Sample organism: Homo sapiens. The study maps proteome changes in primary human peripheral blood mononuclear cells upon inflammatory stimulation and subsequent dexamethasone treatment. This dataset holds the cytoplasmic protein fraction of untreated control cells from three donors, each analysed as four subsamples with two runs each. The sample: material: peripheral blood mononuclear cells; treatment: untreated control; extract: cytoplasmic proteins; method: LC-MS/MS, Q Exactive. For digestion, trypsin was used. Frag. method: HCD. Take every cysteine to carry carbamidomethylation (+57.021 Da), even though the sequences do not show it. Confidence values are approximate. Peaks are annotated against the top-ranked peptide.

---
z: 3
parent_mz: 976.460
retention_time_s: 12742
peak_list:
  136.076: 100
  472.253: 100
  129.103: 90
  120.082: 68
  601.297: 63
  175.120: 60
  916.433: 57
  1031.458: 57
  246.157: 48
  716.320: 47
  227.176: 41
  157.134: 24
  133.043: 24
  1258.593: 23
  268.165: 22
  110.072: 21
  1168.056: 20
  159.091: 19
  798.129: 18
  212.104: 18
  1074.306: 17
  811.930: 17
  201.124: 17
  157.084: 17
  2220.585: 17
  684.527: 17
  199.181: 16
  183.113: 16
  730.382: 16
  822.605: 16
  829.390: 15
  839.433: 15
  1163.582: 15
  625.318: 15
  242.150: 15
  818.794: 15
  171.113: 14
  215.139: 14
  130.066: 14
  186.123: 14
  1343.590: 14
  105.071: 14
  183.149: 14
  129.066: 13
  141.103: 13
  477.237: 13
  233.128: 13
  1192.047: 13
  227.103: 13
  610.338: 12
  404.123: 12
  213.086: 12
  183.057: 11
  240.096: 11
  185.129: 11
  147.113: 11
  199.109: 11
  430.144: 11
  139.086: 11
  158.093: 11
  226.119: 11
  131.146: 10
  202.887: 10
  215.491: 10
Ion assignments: 175.120 y1 +R | 246.157 y2 +A | 472.253 y4 +PE | 601.297 y5 +E | 716.320 y6 +D | 829.390 y7 +L | 916.433 y8 +S | 1031.458 y9 +D | 1258.593 y11 +NL | 158.093 y1-NH3 | 625.318 b11-H2O^2 | 233.128 a2 | 157.134 int IA-CO | 183.113 int SL-H2O | 185.129 int IA | 199.109 int EP-CO | 201.124 int SL | 213.086 int PN(+0.98) | 215.139 int TL | 227.103 int EP | 404.123 int CEN | 133.043 imm C(cam) | 136.076 imm Y
Hits: {"YPN(+0.98)KYESVIATLCENLDSLDEPEAR": "80%", "YPNKYESVIATLCENLDSLDEPEAR with an M+1 precursor": "5%"}
The extra dalton could be deamidation or an isotope peak.
Protein match: AP-1 complex subunit beta-1 (AP1B1, Q10567) | Taxon: Homo sapiens